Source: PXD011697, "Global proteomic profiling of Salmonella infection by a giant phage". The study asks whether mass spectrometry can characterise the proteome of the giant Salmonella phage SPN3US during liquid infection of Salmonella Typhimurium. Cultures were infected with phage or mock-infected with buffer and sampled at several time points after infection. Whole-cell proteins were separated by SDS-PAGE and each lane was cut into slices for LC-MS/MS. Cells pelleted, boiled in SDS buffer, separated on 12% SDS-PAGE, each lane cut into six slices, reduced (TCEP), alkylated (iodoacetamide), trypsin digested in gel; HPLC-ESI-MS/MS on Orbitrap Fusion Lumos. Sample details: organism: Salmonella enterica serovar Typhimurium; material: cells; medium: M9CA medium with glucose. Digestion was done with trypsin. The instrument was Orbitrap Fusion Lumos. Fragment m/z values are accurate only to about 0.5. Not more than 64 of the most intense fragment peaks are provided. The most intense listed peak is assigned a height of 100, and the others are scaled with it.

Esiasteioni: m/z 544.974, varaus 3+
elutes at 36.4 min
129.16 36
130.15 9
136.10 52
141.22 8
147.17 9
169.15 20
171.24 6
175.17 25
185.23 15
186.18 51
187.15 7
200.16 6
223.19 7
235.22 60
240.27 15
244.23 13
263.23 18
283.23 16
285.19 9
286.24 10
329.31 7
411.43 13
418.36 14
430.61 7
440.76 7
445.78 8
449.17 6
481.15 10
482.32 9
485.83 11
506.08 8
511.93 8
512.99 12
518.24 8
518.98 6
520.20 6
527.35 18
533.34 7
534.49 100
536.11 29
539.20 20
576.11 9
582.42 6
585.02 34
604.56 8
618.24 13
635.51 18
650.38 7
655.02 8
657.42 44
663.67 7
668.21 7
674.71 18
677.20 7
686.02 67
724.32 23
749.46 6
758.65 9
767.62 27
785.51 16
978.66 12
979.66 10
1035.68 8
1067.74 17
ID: VYTTTPK[Carbamidomethyl]KPNSALR
Confidence in the match: very likely
Chemical formula: C72H121N21O22 | Theoretical neutral mass: 1631.8995 Da | Share of listed intensity explained: 49% | Bonds covered: 9 of 13 | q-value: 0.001 | Order not fixed by the main ion series: P9-L13
Identified fragments: 136.10 is imm(Y); 175.17 is y1; 235.22 is a2; 263.23 is b2; 329.31 is y6(2+); 485.83 is y8(2+); 534.49 is y9(2+); 539.20 is precursor-18(3+); 576.11 is y10-18(2+); 585.02 is y10(2+); 635.51 is y11(2+); 657.42 is y6; 686.02 is y12(2+); 758.65 is y13-18(2+); 767.62 is y13(2+); 785.51 is y7; 1067.74 is y9